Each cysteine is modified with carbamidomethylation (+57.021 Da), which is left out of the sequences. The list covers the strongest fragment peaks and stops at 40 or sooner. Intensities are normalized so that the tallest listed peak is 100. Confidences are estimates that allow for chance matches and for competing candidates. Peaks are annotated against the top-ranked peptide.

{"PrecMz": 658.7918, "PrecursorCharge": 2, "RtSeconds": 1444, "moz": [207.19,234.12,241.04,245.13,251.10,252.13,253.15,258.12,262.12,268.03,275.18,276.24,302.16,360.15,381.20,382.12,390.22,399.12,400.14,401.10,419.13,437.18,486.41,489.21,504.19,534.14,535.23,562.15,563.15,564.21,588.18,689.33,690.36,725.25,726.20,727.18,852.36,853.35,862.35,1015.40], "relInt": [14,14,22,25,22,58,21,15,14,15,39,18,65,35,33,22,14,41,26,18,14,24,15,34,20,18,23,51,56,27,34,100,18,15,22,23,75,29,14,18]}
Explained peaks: y3 +GQR 360.15; y4 +E 489.21; y5 +V 588.18; y6 +T 689.33; y7 +Y 852.36; y8 +Y 1015.40; b3 +ADD 302.16; a4 437.18; y6 13C 690.36; y7 13C 853.35
Shortlist:
1) ADDYYTVEGQR | near certain, 99%
Elemental formula: C56H81N15O22; Precursor error: +0.7 ppm; Bond coverage: 6 of 10; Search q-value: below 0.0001; From protein: Probable N-acetyltransferase YjcK (yjcK, O31633); Neutral mass: 1315.569 Da; Order not fixed by the main ion series: A1-D3, G9-R11

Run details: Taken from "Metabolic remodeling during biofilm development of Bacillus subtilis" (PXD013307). Taxonomy: Bacillus subtilis subsp. subtilis NCIB 3610 = ATCC 6051 = DSM 10. Conditions of this sample: strain: NCIB 3610; material: pellicle biofilm cells; time: 32 h. The sample was digested using trypsin. Acquired with HCD fragmentation. Fragment masses are of low resolution, good to about 0.5 m/z.